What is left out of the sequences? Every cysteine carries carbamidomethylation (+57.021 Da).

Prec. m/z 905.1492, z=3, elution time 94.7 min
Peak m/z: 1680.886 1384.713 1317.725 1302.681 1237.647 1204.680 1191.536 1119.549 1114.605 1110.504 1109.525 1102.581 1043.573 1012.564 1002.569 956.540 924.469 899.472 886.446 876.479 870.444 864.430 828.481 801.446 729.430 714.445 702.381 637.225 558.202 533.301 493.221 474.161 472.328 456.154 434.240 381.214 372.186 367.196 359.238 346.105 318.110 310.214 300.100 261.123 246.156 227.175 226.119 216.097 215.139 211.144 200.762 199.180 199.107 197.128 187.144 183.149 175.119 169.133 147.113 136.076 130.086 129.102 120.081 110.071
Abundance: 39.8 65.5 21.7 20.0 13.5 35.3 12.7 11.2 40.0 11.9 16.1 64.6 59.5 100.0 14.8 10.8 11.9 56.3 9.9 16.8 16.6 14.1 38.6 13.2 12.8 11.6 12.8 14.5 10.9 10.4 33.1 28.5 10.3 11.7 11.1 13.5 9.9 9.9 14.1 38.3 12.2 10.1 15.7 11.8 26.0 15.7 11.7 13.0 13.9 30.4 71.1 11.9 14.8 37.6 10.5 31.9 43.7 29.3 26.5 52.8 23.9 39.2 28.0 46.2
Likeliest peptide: VGLTHLMFLPTSNSTASQNELLIAR (0.99)
Mods: none; Monoisotopic mass: 2712.4269 Da; Mass error: -0.4 ppm; Intensity explained: 35%; Bonds covered: 12 of 24; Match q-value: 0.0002; Protein's organism: Apis mellifera
Matched peaks: {"175.119": "y1 +R", "246.156": "y2 +A", "359.238": "y3 +I", "472.328": "y4 +L", "714.445": "y6 +EL", "828.481": "y7 +N", "956.540": "y8 +Q", "1043.573": "y9 +S", "1114.605": "y10 +A", "1302.681": "y12 +ST", "899.472": "b8", "1012.564": "b9 +L", "870.444": "b17-18^2", "129.102": "a2", "110.071": "imm(H)", "120.081": "imm(F)"}

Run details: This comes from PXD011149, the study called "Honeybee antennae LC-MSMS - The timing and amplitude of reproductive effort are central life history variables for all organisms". Species: Apis mellifera. Enzymatic digestion was performed using trypsin. The spectra were recorded on Q Exactive.